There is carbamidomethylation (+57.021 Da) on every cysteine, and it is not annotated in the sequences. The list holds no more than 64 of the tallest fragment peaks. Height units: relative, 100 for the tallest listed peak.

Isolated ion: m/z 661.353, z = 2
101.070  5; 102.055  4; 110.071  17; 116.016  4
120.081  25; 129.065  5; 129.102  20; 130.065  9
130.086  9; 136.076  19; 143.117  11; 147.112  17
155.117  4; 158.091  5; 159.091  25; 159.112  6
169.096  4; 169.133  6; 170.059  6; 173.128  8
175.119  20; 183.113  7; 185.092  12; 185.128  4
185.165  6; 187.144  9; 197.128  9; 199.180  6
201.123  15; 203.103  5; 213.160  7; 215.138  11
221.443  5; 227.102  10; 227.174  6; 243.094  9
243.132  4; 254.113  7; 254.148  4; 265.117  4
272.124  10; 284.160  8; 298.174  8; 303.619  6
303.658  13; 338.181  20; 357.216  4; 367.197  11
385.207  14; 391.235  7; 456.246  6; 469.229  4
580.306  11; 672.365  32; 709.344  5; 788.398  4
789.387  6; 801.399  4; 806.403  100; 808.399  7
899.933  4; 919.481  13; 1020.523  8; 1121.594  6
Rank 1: LSTTLPEIEYR (confidence 0.99)
Elemental formula: C59H96N14O20
Monoisotopic mass: 1320.6925 Da
Intensity explained: 40%
Bonds covered: 8 of 10
Protein: Macoilin (MACO1, Q8N5G2)
Order not shown by the fragments: L1-S2, I8-E9
Identified fragments: 175.119: y1, 338.181: y2, 580.306: y4, 709.344: y5, 806.403: y6, 919.481: y7, 1020.523: y8, 1121.594: y9, 201.123: b2, 158.091: y1-NH3, 788.398: y6-H2O, 789.387: y6-NH3, 183.113: b2-H2O, 284.160: b3-H2O, 385.207: b4-H2O, 173.128: a2, 469.229: int PEIE, 102.055: imm. E, 136.076: imm. Y

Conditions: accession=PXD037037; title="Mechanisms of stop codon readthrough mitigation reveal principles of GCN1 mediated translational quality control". Organisms in this study: Caenorhabditis elegans and Homo sapiens. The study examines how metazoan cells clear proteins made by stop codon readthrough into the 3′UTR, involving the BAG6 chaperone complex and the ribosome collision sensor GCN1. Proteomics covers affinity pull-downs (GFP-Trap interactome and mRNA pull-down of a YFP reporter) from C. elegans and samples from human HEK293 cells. The digesting enzyme was trypsin. The fragmentation method was HCD, and the measurements were made on Q Exactive HF.